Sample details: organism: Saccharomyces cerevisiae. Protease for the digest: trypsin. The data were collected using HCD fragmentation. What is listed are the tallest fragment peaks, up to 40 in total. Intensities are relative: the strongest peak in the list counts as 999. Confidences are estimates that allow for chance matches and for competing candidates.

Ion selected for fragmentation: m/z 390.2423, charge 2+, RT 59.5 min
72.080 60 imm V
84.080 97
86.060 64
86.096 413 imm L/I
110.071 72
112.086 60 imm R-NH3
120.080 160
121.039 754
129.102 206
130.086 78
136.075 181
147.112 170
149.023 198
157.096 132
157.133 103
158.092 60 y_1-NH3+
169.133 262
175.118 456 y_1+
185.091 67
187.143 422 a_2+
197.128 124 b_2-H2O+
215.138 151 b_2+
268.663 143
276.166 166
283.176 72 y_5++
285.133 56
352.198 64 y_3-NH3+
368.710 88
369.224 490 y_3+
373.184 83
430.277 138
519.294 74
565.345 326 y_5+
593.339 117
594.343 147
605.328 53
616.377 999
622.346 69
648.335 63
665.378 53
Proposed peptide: TIPVPPR [medium]
Observed mass: 778.470 Da